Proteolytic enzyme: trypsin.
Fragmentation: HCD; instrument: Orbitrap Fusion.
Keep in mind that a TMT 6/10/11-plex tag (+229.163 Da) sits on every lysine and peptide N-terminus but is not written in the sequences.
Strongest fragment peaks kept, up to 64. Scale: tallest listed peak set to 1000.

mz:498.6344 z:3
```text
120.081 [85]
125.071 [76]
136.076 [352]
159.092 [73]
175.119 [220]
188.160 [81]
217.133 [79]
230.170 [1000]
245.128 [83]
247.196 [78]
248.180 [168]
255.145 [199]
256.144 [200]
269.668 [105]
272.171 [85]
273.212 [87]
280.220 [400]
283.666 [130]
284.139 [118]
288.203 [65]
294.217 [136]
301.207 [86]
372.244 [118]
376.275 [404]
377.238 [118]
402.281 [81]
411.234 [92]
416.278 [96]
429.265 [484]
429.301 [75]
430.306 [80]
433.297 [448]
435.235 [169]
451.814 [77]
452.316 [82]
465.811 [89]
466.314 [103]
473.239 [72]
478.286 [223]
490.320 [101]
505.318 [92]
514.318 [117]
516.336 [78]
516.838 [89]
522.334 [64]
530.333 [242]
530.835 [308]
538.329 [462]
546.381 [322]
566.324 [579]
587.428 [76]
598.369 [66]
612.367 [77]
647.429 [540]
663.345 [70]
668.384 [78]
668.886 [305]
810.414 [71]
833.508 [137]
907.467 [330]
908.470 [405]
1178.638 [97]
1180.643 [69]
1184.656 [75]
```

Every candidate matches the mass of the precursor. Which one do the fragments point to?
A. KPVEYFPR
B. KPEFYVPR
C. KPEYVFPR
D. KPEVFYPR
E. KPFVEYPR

Select E (KPFVEYPR). Ion matches (b and y): 7 for A, 6 for B, 7 for C, 8 for D and 11 for E.

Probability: 0.99
Peak annotations:
ion	m/z
y1	175.119
y2	272.171
y3	435.235
y5	663.345
y6	810.414
y7	907.467
b1	587.428
b1^2+	294.217
b3^2+	416.278
b4^2+	465.811
b5^2+	530.333
y2-NH3	255.145
imm(F)	120.081
imm(Y)	136.076
tag ion	230.170
b4^2+ isotope	466.314
b5^2+ isotope	530.835
Apparently also in the isolation window: AAGHPWTLGK (3+), giving b2 372.244, y1 376.275, b3 429.265, y2 433.297, y3 546.381, b4 566.324, y4 647.429, y5 833.508